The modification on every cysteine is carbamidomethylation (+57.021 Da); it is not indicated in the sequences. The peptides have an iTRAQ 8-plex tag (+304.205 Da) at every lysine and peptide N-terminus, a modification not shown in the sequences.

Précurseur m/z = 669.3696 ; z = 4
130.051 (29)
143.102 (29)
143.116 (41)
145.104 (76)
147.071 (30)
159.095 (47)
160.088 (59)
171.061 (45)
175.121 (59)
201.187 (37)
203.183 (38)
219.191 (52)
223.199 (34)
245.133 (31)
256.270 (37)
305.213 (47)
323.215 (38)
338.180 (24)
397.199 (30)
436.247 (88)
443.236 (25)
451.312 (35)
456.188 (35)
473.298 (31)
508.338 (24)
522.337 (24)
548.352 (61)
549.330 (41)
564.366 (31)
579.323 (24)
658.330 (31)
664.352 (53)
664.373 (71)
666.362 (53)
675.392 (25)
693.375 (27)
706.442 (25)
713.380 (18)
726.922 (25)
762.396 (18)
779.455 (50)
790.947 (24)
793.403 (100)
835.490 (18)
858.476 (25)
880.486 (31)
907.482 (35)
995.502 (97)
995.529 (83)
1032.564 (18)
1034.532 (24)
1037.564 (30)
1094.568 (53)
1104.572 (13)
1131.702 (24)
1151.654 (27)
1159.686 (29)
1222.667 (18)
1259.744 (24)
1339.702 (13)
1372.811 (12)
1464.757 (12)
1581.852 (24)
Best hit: MIDELNKQVSELSQLYR [confident, 99%]
Formula: C103[13C]14H196N30[15N]2O36S; Monoisotopic mass: 2673.4621 Da; Source protein: Ankycorbin (Rai14, Q9EP71); Protein positions: 637-653; Protein's organism: Mus musculus; Neutral mass: 2673.449 Da; Residues whose order the peaks leave open: L5-K7, S10-E11, Q14-L15
Ions assigned:
  175.121 y1
  305.213 cleaved tag
  338.180 y2
  436.247 b1
  549.330 b2
  579.323 y4
  664.373 b3
  666.362 y5
  726.922 b7²⁺
  779.455 y6
  790.947 b8²⁺
  793.403 b4
  995.529 y8
  1094.568 y9

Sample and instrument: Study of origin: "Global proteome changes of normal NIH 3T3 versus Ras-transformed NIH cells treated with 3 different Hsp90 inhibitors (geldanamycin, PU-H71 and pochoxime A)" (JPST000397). The origin of the sample is Mus musculus. Digestion protease: trypsin. Spectra were acquired on TripleTOF 5600.